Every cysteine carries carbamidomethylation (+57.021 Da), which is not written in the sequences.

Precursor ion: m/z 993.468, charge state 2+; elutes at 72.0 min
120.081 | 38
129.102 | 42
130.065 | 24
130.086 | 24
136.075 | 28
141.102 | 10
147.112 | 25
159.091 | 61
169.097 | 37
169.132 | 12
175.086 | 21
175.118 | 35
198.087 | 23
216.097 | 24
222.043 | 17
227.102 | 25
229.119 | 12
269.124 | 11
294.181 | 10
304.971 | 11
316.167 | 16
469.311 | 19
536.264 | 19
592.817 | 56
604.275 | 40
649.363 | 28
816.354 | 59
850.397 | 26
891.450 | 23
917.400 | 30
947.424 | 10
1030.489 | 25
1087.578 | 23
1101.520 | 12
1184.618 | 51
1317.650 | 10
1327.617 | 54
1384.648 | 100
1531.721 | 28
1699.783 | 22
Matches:
  AGSAPAFGPEALTPDWENR (confidence 99%)
PTMs: none
Calculated monoisotopic mass: 1984.9279 Da
Matched intensity: 58%
Bond coverage: 11 of 18
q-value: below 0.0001
Protein match: Proteasome subunit beta type-6 (Psmb6, Q60692)
Position in protein: 10-28
Protein's organism: Mus musculus
Measured neutral mass: 1984.921 Da
Identified fragments: imm. F = 120.081 | internal-AP-CO = 141.102 | imm. W = 159.091 | internal-AP = 169.097 | y1 = 175.118 | b3-H2O = 198.087 | b3 = 216.097 | internal-PE = 227.102 | b4-H2O = 269.124 | y4 = 604.275 | y6 = 816.354 | y15^2 = 850.397 | y7 = 917.400 | y8 = 1030.489 | y9 = 1101.520 | y11 = 1327.617 | y12 = 1384.648 | y13 = 1531.721 | y15 = 1699.783

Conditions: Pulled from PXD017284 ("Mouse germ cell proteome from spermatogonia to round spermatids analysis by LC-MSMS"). The analysed material came from Mus musculus. The sample: material: male germ cells; time: round spermatids; fraction: fraction 1. The proteins underwent trypsin digestion. Mass spectrometer Q Exactive HF, fragmentation HCD.